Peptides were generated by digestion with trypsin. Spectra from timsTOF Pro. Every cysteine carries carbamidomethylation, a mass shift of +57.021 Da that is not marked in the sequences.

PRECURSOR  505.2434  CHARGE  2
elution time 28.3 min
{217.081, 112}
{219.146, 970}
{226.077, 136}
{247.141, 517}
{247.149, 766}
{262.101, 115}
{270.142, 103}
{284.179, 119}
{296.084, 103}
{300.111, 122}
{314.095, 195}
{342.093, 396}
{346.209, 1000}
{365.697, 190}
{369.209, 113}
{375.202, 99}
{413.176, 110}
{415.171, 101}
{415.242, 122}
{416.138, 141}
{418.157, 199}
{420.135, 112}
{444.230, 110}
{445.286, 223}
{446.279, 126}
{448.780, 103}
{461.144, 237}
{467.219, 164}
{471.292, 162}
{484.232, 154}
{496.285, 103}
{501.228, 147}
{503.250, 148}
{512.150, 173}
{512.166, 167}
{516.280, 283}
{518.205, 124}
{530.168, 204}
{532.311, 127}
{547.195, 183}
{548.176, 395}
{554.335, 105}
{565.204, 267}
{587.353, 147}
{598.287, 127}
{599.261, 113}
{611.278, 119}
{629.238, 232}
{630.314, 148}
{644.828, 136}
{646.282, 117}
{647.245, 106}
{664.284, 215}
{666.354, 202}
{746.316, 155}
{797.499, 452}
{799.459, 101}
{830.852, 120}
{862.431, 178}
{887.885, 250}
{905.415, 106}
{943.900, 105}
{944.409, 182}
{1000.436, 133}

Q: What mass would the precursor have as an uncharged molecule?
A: Neutral mass = 2 × (m/z − 1.00728) = 1008.472 Da.

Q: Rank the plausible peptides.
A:
- VFVVSTDNE	high

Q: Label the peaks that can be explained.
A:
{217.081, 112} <unknown>
{219.146, 970} <a2>
{226.077, 136} <unknown>
{247.141, 517} <b2>
{247.149, 766} <unknown>
{262.101, 115} <y2>
{270.142, 103} <unknown>
{284.179, 119} <unknown>
{296.084, 103} <unknown>
{300.111, 122} <unknown>
{314.095, 195} <unknown>
{342.093, 396} <unknown>
{346.209, 1000} <b3>
{365.697, 190} <unknown>
{369.209, 113} <unknown>
{375.202, 99} <unknown>
{413.176, 110} <unknown>
{415.171, 101} <unknown>
{415.242, 122} <unknown>
{416.138, 141} <unknown>
{418.157, 199} <int(STDN)>
{420.135, 112} <unknown>
{444.230, 110} <unknown>
{445.286, 223} <b4>
{446.279, 126} <unknown>
{448.780, 103} <unknown>
{461.144, 237} <y4-NH3>
{467.219, 164} <unknown>
{471.292, 162} <unknown>
{484.232, 154} <unknown>
{496.285, 103} <unknown>
{501.228, 147} <unknown>
{503.250, 148} <unknown>
{512.150, 173} <unknown>
{512.166, 167} <unknown>
{516.280, 283} <unknown>
{518.205, 124} <unknown>
{530.168, 204} <unknown>
{532.311, 127} <b5>
{547.195, 183} <y5-H2O>
{548.176, 395} <y5-NH3>
{554.335, 105} <unknown>
{565.204, 267} <y5>
{587.353, 147} <unknown>
{598.287, 127} <unknown>
{599.261, 113} <unknown>
{611.278, 119} <unknown>
{629.238, 232} <unknown>
{630.314, 148} <unknown>
{644.828, 136} <unknown>
{646.282, 117} <unknown>
{647.245, 106} <y6-NH3>
{664.284, 215} <y6>
{666.354, 202} <unknown>
{746.316, 155} <y7-NH3>
{797.499, 452} <unknown>
{799.459, 101} <unknown>
{830.852, 120} <unknown>
{862.431, 178} <b8>
{887.885, 250} <unknown>
{905.415, 106} <unknown>
{943.900, 105} <unknown>
{944.409, 182} <unknown>
{1000.436, 133} <unknown>